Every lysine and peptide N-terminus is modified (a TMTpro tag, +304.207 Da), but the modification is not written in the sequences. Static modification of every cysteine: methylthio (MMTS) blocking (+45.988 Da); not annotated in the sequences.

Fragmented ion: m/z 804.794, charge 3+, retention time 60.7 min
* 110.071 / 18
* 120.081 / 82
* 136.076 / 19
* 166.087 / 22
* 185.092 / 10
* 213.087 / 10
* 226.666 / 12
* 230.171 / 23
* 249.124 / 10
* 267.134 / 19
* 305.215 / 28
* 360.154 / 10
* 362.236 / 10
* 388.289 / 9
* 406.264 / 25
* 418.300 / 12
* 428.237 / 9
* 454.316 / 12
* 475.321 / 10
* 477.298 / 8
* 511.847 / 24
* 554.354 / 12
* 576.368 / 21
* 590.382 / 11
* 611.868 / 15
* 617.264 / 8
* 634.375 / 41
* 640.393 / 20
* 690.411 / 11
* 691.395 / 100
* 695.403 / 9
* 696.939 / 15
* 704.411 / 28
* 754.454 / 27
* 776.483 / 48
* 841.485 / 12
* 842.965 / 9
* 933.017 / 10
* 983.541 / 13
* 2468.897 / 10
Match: TAIKEQLDSSNSTIAIL
Estimated confidence: near certain, 99%
Lower-ranked matches: nothing close
Mods: only the fixed ones; Elemental formula: C93[13C]14H184N22[15N]4O35; Theoretical neutral mass: 2411.3769 Da; Intensity explained: 28%; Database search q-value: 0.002; Specificity: one end was not made by the enzyme
Fragment annotation:
| m/z | ion |
|---|---|
| 305.215 | cleaved tag |
| 754.454 | b8(2+) |
| 406.264 | b1 |
| 511.847 | b4(2+) |
| 576.368 | b5(2+) |
| 640.393 | b6(2+) |
| 696.939 | b7(2+) |
| 983.541 | b13-H2O(2+) |
| 841.485 | b10(2+) |
| 590.382 | b3 |
| 690.411 | internal KEQ |
| 933.017 | b12-H2O(2+) |
| 477.298 | b2 |

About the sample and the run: organism=Homo sapiens. Sample conditions: strain: LNCaP; material: nuclear lysate. enzyme=trypsin. The peptide ions were fragmented by HCD; the mass spectrometer was Orbitrap Exploris 480.